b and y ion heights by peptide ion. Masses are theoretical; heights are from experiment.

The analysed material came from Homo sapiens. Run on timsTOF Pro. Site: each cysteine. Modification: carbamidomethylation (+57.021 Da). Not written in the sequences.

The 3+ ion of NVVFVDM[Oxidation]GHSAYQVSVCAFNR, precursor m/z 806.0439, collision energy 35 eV
313.187 814 b3
507.267 579 y4
559.324 999 b5
587.271 530 b11++
667.298 308 y5
766.366 611 y6
853.398 314 y7
878.408 62 b8
929.404 302 y16++
952.467 290 y8
978.938 542 y17++
1052.472 481 y18++
1080.526 401 y9
1102.007 265 y19++
1102.499 537 b10
1243.589 493 y10

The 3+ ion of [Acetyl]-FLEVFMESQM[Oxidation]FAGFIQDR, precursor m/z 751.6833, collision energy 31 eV
531.281 818 b4
614.793 999 y10++
658.309 524 y11++
788.350 699 y13++
911.419 587 y15++

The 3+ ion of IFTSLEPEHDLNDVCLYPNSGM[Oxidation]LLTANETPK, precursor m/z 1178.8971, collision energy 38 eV
244.166 927 y2
437.237 999 y8++
744.872 846 y14++
760.384 819 y7
942.446 513 b16++
962.961 639 y17++
1023.977 747 b17++
1275.070 963 b22++
1391.683 459 y13
1474.196 612 b26++

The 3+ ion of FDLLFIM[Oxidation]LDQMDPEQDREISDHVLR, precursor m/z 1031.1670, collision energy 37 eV
376.187 903 b3
489.271 648 b4
984.466 510 y16++
1009.543 308 b8
1172.039 999 y19++

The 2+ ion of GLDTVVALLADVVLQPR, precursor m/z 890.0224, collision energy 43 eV
272.172 682 y2
286.140 277 b3
387.187 286 b4
400.230 609 y3
486.256 236 b5
513.314 411 y4
585.324 355 b6
612.383 701 y5
656.361 161 b7
711.451 425 y6
769.445 138 b8
826.478 551 y7
882.529 156 b9
897.515 999 y8
953.567 177 b10
1010.599 695 y9
1068.594 117 b11
1123.683 273 y10
1194.720 467 y11
1266.730 227 b13
1293.789 294 y12
1392.857 56 y13

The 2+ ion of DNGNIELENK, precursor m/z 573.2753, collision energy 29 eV
390.198 709 y3
401.142 419 b4
503.282 564 y4
514.226 362 b5
632.325 822 y5
745.409 999 y6
916.473 72 y8

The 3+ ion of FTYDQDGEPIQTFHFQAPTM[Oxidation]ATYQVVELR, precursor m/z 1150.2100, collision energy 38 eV
417.246 560 y3
516.314 187 y4
655.272 582 b5
712.366 661 y12++
747.885 453 y13++
906.504 525 y7
953.978 467 y16++
956.363 374 b8
1013.453 518 b17++
1053.416 446 b9
1061.979 388 b18++
1078.036 280 y18++
1112.503 65 b19++
1142.065 999 y19++
1198.607 381 y20++
1221.539 410 b21++
1247.133 884 y21++
1272.063 151 b22++
1340.165 431 y23++
1397.679 381 y24++

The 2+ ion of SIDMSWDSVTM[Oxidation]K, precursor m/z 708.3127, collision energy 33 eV
294.148 273 y2
316.150 753 b3
395.196 639 y3
447.191 546 b4
494.264 313 y4
534.223 566 b5
581.296 999 y5
696.323 859 y6
882.403 306 y7
969.435 60 y8
1100.475 480 y9
1215.502 613 y10

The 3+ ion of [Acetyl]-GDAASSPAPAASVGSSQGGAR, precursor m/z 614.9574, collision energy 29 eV
453.225 280 y10++
488.258 356 y5
524.263 999 y12++
608.307 410 y14++
662.322 438 y7
867.384 554 b10
872.416 671 y20++
905.444 370 y10
1047.518 280 y12

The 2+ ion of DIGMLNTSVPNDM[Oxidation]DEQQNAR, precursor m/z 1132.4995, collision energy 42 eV
616.316 929 y5
644.307 999 b6
745.355 915 b7
832.387 788 b8
931.455 886 b9
1028.508 915 b10
1333.544 577 y11
1404.613 830 b13

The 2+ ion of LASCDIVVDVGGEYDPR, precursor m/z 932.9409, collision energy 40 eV
272.160 754 b3
272.172 675 y2
387.199 443 y3
547.218 410 b5
550.262 999 y4
660.302 430 b6
736.326 900 y6
759.371 734 b7
793.348 642 y7
858.439 324 b8
892.416 463 y8
973.466 199 b9
1007.443 536 y9
1072.534 370 b10
1106.511 331 y10
1205.580 199 y11

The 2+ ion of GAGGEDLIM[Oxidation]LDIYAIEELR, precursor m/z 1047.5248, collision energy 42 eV
372.151 470 b5
417.246 734 y3
546.288 785 y4
600.262 452 b7
659.372 837 y5
713.346 999 b8
730.409 623 y6
860.382 555 b9
893.473 700 y7
973.466 478 b10
1006.557 376 y8
1088.493 461 b11
1121.584 384 y9
1234.668 171 y10

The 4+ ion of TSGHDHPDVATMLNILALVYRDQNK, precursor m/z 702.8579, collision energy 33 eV
261.156 542 y2
383.167 258 b4
424.170 681 b8++
473.704 417 b9++
509.223 847 b10++
559.747 827 b11++
610.343 476 y10++
625.267 529 b12++
635.253 66 b6
666.885 609 y11++
681.809 337 b13++
723.907 701 y12++
738.830 503 b14++
780.449 999 y13++
795.372 681 b15++
823.406 522 y6
845.969 397 y14++
896.493 318 y15++
922.474 522 y7
932.011 642 y16++
946.401 384 b9
1087.586 423 y19++
1106.595 212 y9